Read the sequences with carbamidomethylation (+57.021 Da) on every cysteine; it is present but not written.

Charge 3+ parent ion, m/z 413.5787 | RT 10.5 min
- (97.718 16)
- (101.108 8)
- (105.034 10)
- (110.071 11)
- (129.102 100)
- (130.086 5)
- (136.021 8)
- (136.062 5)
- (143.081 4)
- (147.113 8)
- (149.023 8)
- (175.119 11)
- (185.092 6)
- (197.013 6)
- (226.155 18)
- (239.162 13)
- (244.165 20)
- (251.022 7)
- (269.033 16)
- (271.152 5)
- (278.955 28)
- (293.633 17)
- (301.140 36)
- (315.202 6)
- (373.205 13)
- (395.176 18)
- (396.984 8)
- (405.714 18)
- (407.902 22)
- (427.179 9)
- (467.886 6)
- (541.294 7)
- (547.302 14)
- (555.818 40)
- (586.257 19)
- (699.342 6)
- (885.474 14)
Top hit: KPKKEANQAPK 99%
Matched intensity: 45%
Backbone bonds with an ion: 6 of 10
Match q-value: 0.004
Residues the ladder does not order: K4-Q8
Annotated peaks: 147.113 (y1), 244.165 (y2), 315.202 (y3), 885.474 (y8), 555.818 (y10++), 226.155 (b2), 129.102 (y1-H2O), 130.086 (y1-NH3), 547.302 (y10-NH3++), 101.108 (a1), 407.902 (prec-NH3+++)

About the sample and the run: Species in the dataset: Homo sapiens and Mus musculus. The proteins underwent trypsin digestion. The instrument was Q Exactive.